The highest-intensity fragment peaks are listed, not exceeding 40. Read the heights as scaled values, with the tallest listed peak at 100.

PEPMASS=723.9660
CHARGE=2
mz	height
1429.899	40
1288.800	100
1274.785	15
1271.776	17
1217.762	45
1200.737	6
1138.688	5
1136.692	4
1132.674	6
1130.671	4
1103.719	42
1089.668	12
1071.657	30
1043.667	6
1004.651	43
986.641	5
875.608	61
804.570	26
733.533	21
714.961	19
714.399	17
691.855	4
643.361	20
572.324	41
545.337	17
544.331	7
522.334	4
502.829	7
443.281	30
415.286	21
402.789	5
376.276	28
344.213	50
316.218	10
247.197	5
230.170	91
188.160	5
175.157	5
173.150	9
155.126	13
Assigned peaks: 376.276 y1+ +K[+229.1629], 733.533 y2+ +K[+229.1629], 804.570 y3+ +A, 875.608 y4+ +A, 1004.651 y5+ +E, 502.829 y5++, 1103.719 y6+ +V, 344.213 b1+ +[+229.1629]-N, 443.281 b2+ +V, 572.324 b3+ +E, 643.361 b4+ +A, 714.399 b5+ +A, 1071.657 b6+ +K[+229.1629], 986.641 y5-H2O+, 316.218 a1+, 415.286 a2+, 544.331 a3+, 1043.667 a6+, 714.961 parent-H2O++, 230.170 tag ion
Ranking:
1. [+229.1629]-NVEAAK[+229.1629]K[+229.1629] - very high
Cleavages seen: 6 of 6
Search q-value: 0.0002
Neutral mass: 1445.917 Da
Order not fixed by the main ion series: none

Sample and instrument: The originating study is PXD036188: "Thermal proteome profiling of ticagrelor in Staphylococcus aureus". The specimen is from Staphylococcus aureus. Conditions of this sample: tmt mix: ticagrelor doses and temperatures (2D thermal proteome profiling). Protease used: trypsin. Acquired on Q Exactive.